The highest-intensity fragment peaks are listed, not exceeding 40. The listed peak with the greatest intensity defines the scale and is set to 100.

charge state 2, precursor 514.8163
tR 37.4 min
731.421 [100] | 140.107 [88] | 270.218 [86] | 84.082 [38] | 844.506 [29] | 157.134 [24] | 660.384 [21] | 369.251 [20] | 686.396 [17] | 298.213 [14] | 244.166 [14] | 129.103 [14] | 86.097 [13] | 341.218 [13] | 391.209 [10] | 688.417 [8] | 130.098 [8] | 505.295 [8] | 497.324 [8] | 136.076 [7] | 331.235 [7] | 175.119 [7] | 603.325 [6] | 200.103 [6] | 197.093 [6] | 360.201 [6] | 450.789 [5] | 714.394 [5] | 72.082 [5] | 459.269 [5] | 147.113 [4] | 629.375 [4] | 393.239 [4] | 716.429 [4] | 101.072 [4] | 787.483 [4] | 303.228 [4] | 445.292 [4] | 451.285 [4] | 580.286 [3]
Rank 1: K[Propionyl]LAYRPPK [85%]
Molecular formula: C49H81N13O11
Explained intensity: 68%
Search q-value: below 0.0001
Source protein: Cytochrome c1, heme protein, mitochondrial (CYC1, P08574)
Order not shown by the fragments: none
Explained peaks: Imm-K-NH3 (84.08), Imm-L/I (86.10), y1-H2O (129.10), Imm-Y (136.08), y1 (147.11), a1 (157.13), y2 (244.17), a2 (270.22), b2 (298.21), y3 (341.22), b3 (369.25), internal-AYR (391.21), b6^2 (393.24), y4 (497.32), y5 (660.38), b5 (688.42), y6-NH3 (714.39), y6 (731.42), y7 (844.51)

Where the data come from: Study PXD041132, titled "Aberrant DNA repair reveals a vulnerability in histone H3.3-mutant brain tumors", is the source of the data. The sample comes from Homo sapiens. Experimental condition: strain: U2OS; material: cells (histone gel bands from total extract). The enzyme used for digestion was trypsin. Acquired on Q Exactive HF with HCD.